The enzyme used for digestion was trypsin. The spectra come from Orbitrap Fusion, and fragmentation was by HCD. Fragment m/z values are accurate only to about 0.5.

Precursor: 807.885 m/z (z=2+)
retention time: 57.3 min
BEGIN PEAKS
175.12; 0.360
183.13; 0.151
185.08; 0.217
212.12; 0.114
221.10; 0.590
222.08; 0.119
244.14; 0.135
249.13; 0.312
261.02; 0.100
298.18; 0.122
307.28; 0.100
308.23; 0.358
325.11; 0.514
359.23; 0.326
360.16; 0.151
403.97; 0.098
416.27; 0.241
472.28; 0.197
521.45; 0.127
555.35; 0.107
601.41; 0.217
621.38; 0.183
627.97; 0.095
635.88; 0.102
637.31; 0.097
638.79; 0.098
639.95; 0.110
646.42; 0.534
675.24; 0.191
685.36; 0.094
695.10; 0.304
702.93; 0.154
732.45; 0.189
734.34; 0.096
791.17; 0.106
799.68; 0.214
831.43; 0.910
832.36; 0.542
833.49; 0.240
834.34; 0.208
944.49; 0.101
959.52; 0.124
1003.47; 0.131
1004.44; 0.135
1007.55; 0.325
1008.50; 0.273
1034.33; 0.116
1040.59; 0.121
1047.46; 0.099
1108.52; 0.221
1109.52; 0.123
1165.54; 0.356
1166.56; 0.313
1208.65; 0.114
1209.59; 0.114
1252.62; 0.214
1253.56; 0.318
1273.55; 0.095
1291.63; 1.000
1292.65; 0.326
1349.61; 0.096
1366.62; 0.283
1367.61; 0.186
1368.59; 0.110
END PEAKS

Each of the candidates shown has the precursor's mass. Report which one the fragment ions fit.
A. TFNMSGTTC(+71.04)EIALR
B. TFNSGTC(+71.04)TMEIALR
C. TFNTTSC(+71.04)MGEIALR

The answer is B, TFNSGTC(+71.04)TMEIALR.

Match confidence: high
Peak labels: {"y(1)": 175.12, "y(3)": 359.23, "y(4)": 472.28, "y(5)": 601.41, "y(6)": 732.45, "y(7)": 833.49, "y(8)": 1007.55, "y(9)": 1108.52, "y(10)": 1165.54, "y(11)": 1252.62, "y(12)": 1366.62, "b(2)": 249.13, "y(12)-NH3": 1349.61, "a(2)": 221.10, "y(9)+i": 1109.52, "y(10)+i": 1166.56, "y(12)+i": 1367.61}